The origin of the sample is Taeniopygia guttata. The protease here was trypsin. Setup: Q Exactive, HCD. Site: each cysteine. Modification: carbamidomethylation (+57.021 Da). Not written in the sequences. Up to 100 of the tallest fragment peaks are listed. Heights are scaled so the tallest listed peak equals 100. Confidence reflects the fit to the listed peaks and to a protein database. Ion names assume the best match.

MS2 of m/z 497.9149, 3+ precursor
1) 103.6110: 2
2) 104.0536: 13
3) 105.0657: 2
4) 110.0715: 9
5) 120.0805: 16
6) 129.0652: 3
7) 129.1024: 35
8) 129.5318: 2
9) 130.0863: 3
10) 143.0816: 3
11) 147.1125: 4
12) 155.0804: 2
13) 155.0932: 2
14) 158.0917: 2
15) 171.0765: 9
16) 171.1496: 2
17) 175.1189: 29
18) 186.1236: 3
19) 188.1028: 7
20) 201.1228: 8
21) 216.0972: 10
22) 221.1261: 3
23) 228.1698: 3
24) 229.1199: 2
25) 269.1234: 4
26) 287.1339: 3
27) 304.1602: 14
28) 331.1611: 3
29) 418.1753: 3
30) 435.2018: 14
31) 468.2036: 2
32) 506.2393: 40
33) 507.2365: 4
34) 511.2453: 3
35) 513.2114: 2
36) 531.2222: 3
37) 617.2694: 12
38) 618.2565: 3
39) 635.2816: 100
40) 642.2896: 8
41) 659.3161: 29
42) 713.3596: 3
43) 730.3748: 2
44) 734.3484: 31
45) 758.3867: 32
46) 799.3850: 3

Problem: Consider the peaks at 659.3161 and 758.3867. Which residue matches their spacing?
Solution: The interval measures 99.0706 and matches valine (V), residue mass 99.0684.

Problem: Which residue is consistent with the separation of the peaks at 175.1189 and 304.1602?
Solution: Measured gap 129.0413 versus residue mass 129.0426: a match to glutamate (E).

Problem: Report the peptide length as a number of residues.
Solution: Number of residues: 13.

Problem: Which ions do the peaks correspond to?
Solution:
ion	m/z
y(5)	635.28
y(4)	506.24
b(7)	758.39
y(6)	734.35
y(1)	175.12
b(6)	659.32
y(3)	435.20
y(2)	304.16
imm(M)	104.05
y(5)-H2O	617.27
b(6)-NH3	642.29
int(VE-CO)	201.12
b(2)	228.17
y(5)-NH3	618.26
y(2)-NH3	287.13
y(3)-NH3	418.18
y(1)-NH3	158.09
int(VE)	229.12

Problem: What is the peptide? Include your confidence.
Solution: VKEGMNVVEAMER
Match probability: 0.95

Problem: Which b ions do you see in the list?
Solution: b2, b6 and b7.

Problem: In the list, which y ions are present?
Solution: y1, y2, y3, y4, y5 and y6.